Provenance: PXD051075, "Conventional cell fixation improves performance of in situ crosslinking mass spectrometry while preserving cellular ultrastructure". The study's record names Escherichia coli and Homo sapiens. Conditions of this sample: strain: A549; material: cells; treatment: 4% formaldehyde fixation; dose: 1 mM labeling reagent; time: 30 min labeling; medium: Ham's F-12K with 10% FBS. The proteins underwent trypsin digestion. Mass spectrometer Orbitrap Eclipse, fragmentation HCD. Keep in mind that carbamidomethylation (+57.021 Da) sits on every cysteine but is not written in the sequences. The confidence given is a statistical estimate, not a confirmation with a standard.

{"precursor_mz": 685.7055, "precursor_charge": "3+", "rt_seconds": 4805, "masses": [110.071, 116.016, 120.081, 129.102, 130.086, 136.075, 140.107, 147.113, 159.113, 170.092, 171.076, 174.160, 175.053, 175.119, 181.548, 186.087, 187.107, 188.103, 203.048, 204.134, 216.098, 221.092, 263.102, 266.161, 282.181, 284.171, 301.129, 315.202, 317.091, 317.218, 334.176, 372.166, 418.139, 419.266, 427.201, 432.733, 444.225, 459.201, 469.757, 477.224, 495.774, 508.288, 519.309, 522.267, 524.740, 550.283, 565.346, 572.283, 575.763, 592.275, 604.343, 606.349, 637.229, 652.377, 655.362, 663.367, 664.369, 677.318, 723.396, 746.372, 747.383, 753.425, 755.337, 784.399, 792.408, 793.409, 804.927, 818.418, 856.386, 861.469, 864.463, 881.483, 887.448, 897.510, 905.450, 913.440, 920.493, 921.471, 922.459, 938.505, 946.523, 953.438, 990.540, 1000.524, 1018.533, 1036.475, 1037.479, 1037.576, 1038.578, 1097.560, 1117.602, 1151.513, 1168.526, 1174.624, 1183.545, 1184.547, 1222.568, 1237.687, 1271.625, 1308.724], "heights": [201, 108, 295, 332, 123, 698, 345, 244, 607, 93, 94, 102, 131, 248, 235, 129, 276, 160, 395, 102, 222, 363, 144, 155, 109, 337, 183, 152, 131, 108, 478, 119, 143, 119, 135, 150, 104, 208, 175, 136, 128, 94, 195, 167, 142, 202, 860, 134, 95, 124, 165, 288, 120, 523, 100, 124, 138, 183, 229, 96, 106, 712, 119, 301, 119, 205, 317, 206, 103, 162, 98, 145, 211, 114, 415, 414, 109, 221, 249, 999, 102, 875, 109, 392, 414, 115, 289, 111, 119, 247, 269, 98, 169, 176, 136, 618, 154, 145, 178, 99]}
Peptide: YGLIYHASLVGQTSPK[+56.0262]HK
Confidence: 85%
Other possibilities: none of these (prob. 15%)
Elemental formula: C95H147N25O26; Backbone bonds with an ion: 16 of 17; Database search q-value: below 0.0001; Protein's organism: Homo sapiens; Order not shown by the fragments: P15-K16
Fragment annotation: y1 147.113; y2 284.171; y4 565.346; y5 652.377; y6 753.425; y7 881.483; y8 938.505; y8++ 469.757; y9 1037.576; y11 1237.687; y12 1308.724; y13++ 723.396; y14++ 804.927; y15++ 861.469; y17++ 946.523; b2 221.092; b3 334.176; b6 747.383; b7 818.418; b8 905.450; b9 1018.533; b10 1117.602; b11 1174.624; y1-H2O 129.102; y1-NH3 130.086; y2-H2O 266.161; y7-NH3 864.463; y7-NH3++ 432.733; y8-H2O 920.493; y8-NH3 921.471; b8-H2O 887.448; b8-H2O++ 444.225; b9-H2O 1000.524; a9 990.540; int GQ 186.087; int PK[+56.0262] 282.181; int YH 301.129; int YHA 372.166; int YHAS 459.201; imm H 110.071; imm Y 136.075; y9 13C 1038.578